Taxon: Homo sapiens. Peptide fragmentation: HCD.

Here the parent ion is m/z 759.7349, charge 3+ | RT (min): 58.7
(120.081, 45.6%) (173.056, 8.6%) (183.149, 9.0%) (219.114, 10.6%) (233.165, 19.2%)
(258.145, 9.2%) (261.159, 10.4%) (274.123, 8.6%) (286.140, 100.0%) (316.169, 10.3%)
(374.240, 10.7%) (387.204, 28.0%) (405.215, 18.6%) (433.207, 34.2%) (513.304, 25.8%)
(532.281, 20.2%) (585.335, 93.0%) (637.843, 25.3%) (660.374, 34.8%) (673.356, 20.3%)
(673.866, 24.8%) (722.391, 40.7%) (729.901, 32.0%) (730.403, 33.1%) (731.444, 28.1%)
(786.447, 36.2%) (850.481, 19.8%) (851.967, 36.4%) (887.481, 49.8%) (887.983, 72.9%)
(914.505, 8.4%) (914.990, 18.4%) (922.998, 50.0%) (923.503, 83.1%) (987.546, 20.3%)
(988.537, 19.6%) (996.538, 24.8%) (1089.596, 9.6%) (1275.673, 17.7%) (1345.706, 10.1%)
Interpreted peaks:
- y3 +NLK, 374.240
- y5 +PN, 585.335
- y6 +H, 722.391
- y7 +K, 850.481
- y8 +H, 987.546
- y10^2+ +WT, 637.843
- y11 +A, 1345.706
- y11^2+, 673.356
- y12^2+ +L, 729.901
- y13^2+ +L, 786.447
- y14^2+ +M, 851.967
- y15^2+ +A, 887.481
- y16^2+ +A, 922.998
- y17^2+ +F, 996.538
- b2 +GD, 173.056
- b3 +L, 286.140
- b4 +F, 433.207
- y16-NH3^2+, 914.505
- a3, 258.145
- a4, 405.215
- int(FA), 219.114
- int(LF-CO), 233.165
- int(LF), 261.159
- int(AAM), 274.123
- int(AML), 316.169
- int(AAML), 387.204
- immonium F, 120.081
- y12^2+ isotope, 730.403
- y15^2+ isotope, 887.983
- y16^2+ isotope, 923.503
Shortlist:
1) GDLFAAMLLAWTHKHPNNLK [confident]
Calculated mass: 2276.1888 Da
Precursor error: -2.6 ppm
Share of listed intensity explained: 82%
From protein: Pyridoxal kinase (PDXK, O00764)
Protein positions: 234-253
Organism: Homo sapiens